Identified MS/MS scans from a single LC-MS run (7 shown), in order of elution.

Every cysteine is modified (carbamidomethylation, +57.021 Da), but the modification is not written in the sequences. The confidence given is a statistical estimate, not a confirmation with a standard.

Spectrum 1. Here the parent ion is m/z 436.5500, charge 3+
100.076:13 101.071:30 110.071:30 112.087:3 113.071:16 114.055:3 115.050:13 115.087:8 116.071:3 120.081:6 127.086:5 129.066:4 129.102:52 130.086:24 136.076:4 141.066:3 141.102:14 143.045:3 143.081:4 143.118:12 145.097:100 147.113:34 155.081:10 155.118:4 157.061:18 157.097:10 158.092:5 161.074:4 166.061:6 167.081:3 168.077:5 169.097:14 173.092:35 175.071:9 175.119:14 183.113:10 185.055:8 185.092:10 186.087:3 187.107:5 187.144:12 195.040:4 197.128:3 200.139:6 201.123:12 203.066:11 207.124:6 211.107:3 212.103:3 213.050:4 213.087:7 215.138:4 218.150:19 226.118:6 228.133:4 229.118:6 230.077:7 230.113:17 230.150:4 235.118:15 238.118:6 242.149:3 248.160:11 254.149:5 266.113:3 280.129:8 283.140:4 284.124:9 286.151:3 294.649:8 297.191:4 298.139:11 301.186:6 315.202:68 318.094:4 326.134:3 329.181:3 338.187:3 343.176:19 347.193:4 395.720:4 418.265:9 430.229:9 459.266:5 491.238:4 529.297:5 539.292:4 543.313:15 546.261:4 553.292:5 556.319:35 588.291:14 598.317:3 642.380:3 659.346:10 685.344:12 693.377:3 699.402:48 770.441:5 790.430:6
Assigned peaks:
y1 +R 175.119
y4 +GVQ 459.266
y5 +P 556.319
y6 +H 693.377
y6²⁺ 347.193
y7 +P 790.430
y7²⁺ 395.720
y10²⁺ +DLS 553.292
b2 +SD 203.066
b3 +D 318.094
y1-NH3 158.092
y2-NH3 286.151
y5-NH3 539.292
y8-H2O²⁺ 430.229
b2-H2O 185.055
a2 175.071
immonium Q 101.071
immonium H 110.071
immonium R-NH3 112.087
Suggested sequence: SDDLSPHPGVQR
Reliability: very likely
Monoisotopic mass: 1306.6266 Da | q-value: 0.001 | Protein: Bm5116 (Bm1_29220, A0A0K0JHL4) | Protein positions: 73-84

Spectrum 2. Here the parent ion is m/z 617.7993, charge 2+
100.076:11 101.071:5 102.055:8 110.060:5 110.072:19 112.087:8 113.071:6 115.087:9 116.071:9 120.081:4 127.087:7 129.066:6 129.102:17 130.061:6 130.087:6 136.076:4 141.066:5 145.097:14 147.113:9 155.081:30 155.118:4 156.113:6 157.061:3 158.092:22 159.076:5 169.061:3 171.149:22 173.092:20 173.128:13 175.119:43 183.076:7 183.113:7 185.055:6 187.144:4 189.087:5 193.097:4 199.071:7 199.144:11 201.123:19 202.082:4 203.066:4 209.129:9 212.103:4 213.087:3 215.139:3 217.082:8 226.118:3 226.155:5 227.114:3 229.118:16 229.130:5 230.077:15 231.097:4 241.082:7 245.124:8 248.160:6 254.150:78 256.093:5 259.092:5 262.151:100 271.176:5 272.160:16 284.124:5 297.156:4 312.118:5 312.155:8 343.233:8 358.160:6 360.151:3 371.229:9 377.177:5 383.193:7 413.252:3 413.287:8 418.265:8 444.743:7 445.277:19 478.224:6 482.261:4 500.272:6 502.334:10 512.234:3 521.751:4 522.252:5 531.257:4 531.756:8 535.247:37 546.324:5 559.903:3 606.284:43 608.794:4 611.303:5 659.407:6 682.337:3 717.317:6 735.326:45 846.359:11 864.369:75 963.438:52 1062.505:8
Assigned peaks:
y1 +R 175.119
y2 +S 262.151
y3 +D 377.177
y4 +T 478.224
y5 +G 535.247
y6 +A 606.284
y7 +E 735.326
y8 +E 864.369
y9 +V 963.438
y10 +V 1062.505
y10²⁺ 531.756
b2 +AT 173.092
b3 +V 272.160
b4 +V 371.229
b5 +E 500.272
y1-NH3 158.092
y2-NH3 245.124
y3-NH3 360.151
y7-H2O 717.317
y8-H2O 846.359
b2-H2O 155.081
b3-H2O 254.150
b5-H2O 482.261
b6-H2O 611.303
b7-H2O 682.337
a2 145.097
a4 343.233
parent-H2O²⁺ 608.794
internal AG-CO 101.071
internal AG 129.066
internal GT-H2O 141.066
internal GT 159.076
internal VV-CO 171.149
internal TV-CO 173.128
internal TV-H2O 183.113
internal DS-H2O 185.055
internal TD-CO 189.087
internal TD-H2O 199.071
internal VV 199.144
internal TV 201.123
internal DS 203.066
internal TD 217.082
internal VE 229.118
internal EE-CO 231.097
internal EE-H2O 241.082
internal EE 259.092
internal VEE 358.160
immonium E 102.055
immonium R-NH3 112.087
Suggested sequence: ATVVEEAGTDSR
Reliability: near certain
Monoisotopic mass: 1233.5837 Da | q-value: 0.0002 | Protein: Arrestin domain containing protein (bma-arrd-25, A0A0J9XZ19) | Protein positions: 128-139

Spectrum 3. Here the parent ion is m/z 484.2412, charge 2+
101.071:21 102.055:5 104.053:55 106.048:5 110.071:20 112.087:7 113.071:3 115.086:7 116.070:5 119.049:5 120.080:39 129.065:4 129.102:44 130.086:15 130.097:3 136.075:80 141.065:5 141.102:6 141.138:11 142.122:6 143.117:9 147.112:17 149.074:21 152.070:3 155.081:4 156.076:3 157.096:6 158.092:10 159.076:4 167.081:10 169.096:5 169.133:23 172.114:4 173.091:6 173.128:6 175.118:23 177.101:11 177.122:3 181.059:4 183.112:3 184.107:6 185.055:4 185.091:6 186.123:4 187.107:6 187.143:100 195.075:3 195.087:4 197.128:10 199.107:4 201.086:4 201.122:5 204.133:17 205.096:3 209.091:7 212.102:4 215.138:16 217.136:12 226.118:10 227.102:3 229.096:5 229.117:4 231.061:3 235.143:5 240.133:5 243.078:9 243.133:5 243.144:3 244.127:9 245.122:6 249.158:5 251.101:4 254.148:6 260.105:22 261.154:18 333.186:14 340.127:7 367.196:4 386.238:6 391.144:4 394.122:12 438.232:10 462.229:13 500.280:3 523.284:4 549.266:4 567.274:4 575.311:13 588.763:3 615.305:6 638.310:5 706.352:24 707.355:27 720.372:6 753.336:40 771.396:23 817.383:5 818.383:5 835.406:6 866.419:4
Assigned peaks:
y1 +K 147.112
y2 +N 261.154
y4 +YV 523.284
y5 +D 638.310
y6 +D 753.336
y7 +L 866.419
b2 +TL 215.138
y1-H2O 129.102
y1-NH3 130.086
y2-H2O 243.144
y2-NH3 244.127
b2-H2O 197.128
a2 187.143
internal DDY 394.122
immonium Y 136.075
Suggested sequence: TLDDYVNK
Reliability: near certain
Monoisotopic mass: 966.4658 Da | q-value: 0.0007 | Protein: Bm4759 (Bm4759, A0A0K0JG16) | Protein positions: 61-68

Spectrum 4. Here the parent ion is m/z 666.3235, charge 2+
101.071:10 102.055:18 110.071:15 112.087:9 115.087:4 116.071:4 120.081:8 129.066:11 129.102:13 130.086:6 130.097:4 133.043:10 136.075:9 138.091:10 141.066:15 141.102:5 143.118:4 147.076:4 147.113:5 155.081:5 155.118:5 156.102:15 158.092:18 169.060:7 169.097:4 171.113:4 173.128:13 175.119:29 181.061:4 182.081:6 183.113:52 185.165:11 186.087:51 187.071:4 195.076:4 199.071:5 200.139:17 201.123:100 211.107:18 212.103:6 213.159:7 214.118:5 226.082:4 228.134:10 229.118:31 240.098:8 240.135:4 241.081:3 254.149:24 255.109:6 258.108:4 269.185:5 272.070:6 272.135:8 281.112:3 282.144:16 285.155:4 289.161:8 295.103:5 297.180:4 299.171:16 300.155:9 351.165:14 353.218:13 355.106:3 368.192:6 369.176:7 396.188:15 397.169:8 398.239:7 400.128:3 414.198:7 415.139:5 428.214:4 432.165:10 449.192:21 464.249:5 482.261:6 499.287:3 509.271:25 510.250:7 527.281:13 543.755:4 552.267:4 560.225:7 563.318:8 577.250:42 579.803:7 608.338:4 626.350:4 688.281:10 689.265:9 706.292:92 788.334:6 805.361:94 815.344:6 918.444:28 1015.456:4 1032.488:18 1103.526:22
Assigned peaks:
y1 +R 175.119
y2 +N 289.161
y3 +C 449.192
y4 +Q 577.250
y5 +E 706.292
y6 +V 805.361
y7 +L 918.444
y8 +N 1032.488
y9 +A 1103.526
y9²⁺ 552.267
b2 +EV 229.118
b3 +A 300.155
b4 +N 414.198
b5 +L 527.281
b6 +V 626.350
y1-NH3 158.092
y2-NH3 272.135
y3-NH3 432.165
y4-NH3 560.225
y5-H2O 688.281
y5-NH3 689.265
y6-NH3 788.334
y8-NH3 1015.456
y9-NH3²⁺ 543.755
b2-H2O 211.107
b3-H2O 282.144
b4-H2O 396.188
b4-NH3 397.169
b5-H2O 509.271
b5-NH3 510.250
b6-H2O 608.338
a1 102.055
a2 201.123
a5 499.287
internal VA-CO 143.118
internal VA 171.113
internal LV-CO 185.165
internal AN 186.087
internal NL-CO 200.139
internal LV 213.159
internal NL 228.134
internal EQ-H2O 240.098
internal EQ 258.108
internal VAN 285.155
internal ANL 299.171
internal VANL 398.239
immonium Q 101.071
immonium R-NH3 112.087
immonium C(cam) 133.043
Suggested sequence: EVANLVEQCNR
Reliability: near certain
Monoisotopic mass: 1330.6299 Da | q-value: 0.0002 | Protein: Bm7169, isoform g; Bm7169, isoform h (Bm7169, A0A4E9FUD2) | Protein positions: 642-652

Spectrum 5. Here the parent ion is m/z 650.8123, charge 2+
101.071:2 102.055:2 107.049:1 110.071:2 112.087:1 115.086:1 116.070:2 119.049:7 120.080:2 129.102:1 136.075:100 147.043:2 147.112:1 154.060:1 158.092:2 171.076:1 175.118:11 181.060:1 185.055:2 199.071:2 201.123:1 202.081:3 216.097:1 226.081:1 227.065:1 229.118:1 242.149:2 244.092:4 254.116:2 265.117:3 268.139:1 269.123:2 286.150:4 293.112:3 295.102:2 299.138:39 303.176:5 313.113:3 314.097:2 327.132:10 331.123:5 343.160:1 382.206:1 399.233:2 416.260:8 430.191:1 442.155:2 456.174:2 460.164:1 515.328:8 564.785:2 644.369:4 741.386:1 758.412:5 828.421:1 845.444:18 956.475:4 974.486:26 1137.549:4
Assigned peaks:
y1 +R 175.118
y2 +Q 303.176
y3 +L 416.260
y4 +V 515.328
y5 +E 644.369
y6 +N 758.412
y7 +S 845.444
y8 +E 974.486
y9 +Y 1137.549
b2 +YY 327.132
b3 +E 456.174
y1-NH3 158.092
y2-NH3 286.150
y3-NH3 399.233
y6-NH3 741.386
y7-NH3 828.421
y8-H2O 956.475
a2 299.138
internal EV-CO 201.123
internal SN 202.081
internal NE-CO 216.097
internal NE-H2O 226.081
internal EV 229.118
internal LQ 242.149
internal NE 244.092
internal YE-CO 265.117
internal YE 293.112
internal ESN-H2O 313.113
internal ESN 331.123
internal NEV 343.160
internal SNEV 430.191
internal ESNE 460.164
immonium Q 101.071
immonium E 102.055
immonium R-NH3 112.087
immonium Y 136.075
Suggested sequence: YYESNEVLQR
Reliability: near certain
Monoisotopic mass: 1299.6095 Da | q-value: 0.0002 | Protein: Bm4962 (Bm4962, A0A0K0JGX1) | Protein positions: 239-248

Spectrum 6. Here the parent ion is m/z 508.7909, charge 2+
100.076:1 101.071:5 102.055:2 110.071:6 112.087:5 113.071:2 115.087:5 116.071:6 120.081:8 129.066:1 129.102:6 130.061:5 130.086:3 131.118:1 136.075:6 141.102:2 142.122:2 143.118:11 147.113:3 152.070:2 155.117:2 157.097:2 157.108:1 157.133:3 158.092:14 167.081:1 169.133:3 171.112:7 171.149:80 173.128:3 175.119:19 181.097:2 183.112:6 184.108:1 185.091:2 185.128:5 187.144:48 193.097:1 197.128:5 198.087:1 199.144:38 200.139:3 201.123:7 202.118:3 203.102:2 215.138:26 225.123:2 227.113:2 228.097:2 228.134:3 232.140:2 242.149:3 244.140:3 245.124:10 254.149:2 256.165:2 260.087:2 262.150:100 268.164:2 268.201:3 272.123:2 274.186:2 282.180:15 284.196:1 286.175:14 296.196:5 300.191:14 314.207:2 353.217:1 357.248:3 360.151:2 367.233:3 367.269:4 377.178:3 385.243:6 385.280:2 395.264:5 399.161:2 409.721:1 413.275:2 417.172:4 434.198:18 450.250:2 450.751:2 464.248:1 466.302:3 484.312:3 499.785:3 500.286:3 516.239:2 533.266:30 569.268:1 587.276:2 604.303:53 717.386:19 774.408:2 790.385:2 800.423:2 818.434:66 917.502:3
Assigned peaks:
y1 +R 175.119
y2 +S 262.150
y3 +D 377.178
y4 +G 434.198
y5 +V 533.266
y6 +A 604.303
y7 +L 717.386
y8 +T 818.434
y8²⁺ 409.721
y9 +V 917.502
b2 +VV 199.144
b3 +T 300.191
b4 +L 413.275
b5 +A 484.312
y1-H2O 157.108
y1-NH3 158.092
y2-H2O 244.140
y2-NH3 245.124
y3-NH3 360.151
y4-NH3 417.172
y5-NH3 516.239
y6-NH3 587.276
y8-H2O 800.423
y9-H2O²⁺ 450.250
b3-H2O 282.180
b4-H2O 395.264
b5-H2O 466.302
a2 171.149
a4 385.280
parent-H2O²⁺ 499.785
internal VG-CO 129.102
internal AV-CO 143.118
internal VG 157.097
internal LA-CO 157.133
internal AV 171.112
internal VT-CO 173.128
internal VT-H2O 183.112
internal LA 185.128
internal TL-CO 187.144
internal TL-H2O 197.128
internal VT 201.123
internal TL 215.138
internal AVG 228.134
internal GDS 260.087
internal TLA-H2O 268.164
internal VGD 272.123
internal LAV 284.196
internal TLA 286.175
internal VTL-H2O 296.196
internal VTL 314.207
internal VTLA 385.243
immonium R-NH3 112.087
parent-H2O²⁺ 13C 500.286
Suggested sequence: VVTLAVGDSR
Reliability: near certain
Monoisotopic mass: 1015.5662 Da | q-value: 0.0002

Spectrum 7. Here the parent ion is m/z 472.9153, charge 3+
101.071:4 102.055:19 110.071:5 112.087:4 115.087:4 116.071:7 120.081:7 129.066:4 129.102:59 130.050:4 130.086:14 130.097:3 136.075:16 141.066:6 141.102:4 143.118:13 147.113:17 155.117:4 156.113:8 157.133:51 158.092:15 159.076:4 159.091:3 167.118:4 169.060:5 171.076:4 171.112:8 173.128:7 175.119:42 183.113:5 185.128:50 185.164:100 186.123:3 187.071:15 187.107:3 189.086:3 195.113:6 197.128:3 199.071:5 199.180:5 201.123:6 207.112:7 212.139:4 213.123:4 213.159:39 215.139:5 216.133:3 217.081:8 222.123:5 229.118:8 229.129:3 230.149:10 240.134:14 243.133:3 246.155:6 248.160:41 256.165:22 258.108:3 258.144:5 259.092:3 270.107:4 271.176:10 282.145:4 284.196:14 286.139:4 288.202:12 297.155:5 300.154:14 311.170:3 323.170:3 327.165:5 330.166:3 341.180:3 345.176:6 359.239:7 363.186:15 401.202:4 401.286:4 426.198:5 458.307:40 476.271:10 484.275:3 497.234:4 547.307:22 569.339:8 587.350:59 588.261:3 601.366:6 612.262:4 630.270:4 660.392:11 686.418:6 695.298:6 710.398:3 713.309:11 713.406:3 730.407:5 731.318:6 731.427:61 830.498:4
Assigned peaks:
y1 +R 175.119
y2 +L 288.202
y3 +L 401.286
y4 +G 458.307
y5 +E 587.350
y6 +V 686.418
b2 +EK 258.144
b6 630.270
b7 +T 731.318
y1-NH3 158.092
y2-NH3 271.176
y5-H2O 569.339
b2-H2O 240.134
b3-H2O 297.155
b4-H2O 426.198
b5-H2O 497.234
b6-H2O 612.262
b7-H2O 713.309
a1 102.055
a2 230.149
internal GEA 258.108
internal EGL-H2O 282.145
internal GLL 284.196
internal VEG 286.139
internal EGL 300.154
internal TVE 330.166
immonium R-NH3 112.087
Suggested sequence: EKGEADTVEGLLR
Reliability: near certain
Monoisotopic mass: 1415.7256 Da | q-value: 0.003 | Protein: Adenosine 5'-monophosphoramidase HINT3 (bma-hint-3, A0A0I9N5X2) | Protein positions: 81-93

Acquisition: The sample was obtained from Brugia malayi. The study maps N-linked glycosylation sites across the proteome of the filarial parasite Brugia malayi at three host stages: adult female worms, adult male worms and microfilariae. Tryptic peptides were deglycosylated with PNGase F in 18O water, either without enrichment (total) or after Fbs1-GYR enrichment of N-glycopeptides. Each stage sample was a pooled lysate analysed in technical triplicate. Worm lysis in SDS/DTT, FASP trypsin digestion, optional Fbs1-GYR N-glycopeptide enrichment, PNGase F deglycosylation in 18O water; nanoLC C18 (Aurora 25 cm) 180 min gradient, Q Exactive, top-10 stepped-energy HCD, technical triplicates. Sample conditions: material: microfilariae; time: microfilariae; treatment: PNGase F deglycosylation in 18O water; extract: total tryptic peptides (no enrichment). Peptides were produced with trypsin as the protease. Fragmentation by HCD; spectra measured on Q Exactive.